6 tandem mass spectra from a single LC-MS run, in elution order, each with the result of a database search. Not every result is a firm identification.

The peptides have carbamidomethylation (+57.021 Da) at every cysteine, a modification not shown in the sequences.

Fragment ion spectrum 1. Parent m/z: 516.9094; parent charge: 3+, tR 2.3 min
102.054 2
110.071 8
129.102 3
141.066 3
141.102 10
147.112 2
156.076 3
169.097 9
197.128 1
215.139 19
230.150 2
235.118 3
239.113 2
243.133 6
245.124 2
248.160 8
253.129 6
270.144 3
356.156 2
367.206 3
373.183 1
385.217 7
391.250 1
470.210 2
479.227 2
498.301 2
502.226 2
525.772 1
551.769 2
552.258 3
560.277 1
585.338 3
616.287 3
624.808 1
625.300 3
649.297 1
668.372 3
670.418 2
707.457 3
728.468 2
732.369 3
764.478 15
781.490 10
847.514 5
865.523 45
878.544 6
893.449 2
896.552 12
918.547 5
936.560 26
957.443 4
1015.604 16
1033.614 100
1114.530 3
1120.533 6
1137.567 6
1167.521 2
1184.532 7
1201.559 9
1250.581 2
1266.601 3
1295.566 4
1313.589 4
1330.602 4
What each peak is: no ion series assigned
Leading candidate: unassigned

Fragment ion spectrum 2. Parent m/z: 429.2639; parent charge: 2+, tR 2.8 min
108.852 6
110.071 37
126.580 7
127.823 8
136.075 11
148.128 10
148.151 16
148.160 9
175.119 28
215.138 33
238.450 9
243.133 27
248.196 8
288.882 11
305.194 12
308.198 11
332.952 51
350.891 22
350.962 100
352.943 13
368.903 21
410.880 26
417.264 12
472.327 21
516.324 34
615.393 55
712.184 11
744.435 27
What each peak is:
615.393 → y5
516.324 → y4
215.138 → a2
175.119 → y1
744.435 → y6
243.133 → b2
308.198 → y5²⁺
Leading candidate: LEVVNKR
Est. probability: 90%
Precursor mass error: +0.2 ppm | Cleavages seen: 4 of 6

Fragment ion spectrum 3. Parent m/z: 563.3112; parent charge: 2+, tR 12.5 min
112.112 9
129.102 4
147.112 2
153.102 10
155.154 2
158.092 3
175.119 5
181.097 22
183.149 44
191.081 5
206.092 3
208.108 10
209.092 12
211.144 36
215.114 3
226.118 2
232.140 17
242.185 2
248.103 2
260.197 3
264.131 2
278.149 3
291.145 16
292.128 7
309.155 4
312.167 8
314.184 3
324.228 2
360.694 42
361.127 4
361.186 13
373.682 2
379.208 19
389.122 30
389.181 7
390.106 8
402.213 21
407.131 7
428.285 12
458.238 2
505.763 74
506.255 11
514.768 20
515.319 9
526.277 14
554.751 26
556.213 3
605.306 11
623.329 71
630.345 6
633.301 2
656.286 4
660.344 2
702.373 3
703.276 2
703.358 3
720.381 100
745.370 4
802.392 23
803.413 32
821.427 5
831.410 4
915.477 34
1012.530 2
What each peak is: no ion series assigned
Leading candidate: no reliable match

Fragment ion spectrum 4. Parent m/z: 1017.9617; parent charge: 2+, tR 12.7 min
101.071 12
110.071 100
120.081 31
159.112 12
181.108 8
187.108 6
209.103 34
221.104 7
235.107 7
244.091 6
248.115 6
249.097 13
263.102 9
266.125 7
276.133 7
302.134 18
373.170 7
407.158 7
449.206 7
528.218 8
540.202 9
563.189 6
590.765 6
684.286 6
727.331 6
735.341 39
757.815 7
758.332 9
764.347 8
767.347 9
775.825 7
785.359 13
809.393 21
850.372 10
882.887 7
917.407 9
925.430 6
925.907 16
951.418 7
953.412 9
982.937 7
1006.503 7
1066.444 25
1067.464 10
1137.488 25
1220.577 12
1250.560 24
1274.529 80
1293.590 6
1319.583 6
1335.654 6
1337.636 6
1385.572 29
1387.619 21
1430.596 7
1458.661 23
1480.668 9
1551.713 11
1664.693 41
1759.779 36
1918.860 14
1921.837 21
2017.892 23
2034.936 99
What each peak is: no ion series assigned
Leading candidate: unidentified

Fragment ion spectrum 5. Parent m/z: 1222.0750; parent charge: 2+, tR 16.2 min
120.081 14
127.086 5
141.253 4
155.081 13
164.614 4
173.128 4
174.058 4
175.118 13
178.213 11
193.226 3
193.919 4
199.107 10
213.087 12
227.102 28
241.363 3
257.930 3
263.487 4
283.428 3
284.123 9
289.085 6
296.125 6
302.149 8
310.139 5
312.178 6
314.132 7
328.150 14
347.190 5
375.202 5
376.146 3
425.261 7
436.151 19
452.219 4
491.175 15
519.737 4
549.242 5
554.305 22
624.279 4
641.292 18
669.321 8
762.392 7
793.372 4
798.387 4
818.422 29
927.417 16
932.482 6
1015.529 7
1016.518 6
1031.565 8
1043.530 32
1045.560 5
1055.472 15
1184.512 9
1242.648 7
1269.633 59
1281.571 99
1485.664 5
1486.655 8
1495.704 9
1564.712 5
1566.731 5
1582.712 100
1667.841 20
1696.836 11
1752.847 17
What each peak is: no ion series assigned
Leading candidate: unidentified

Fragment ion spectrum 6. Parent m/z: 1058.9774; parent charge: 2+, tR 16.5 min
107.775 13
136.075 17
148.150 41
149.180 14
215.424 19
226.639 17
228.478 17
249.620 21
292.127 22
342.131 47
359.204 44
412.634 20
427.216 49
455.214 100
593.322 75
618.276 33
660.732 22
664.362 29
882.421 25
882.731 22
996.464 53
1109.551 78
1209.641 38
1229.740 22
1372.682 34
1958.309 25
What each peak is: no ion series assigned
Leading candidate: unidentified

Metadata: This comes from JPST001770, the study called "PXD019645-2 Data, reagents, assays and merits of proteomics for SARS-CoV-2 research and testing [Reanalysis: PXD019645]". Enzymatic digestion was performed using trypsin. What were the spectra measured on? Orbitrap Fusion Lumos.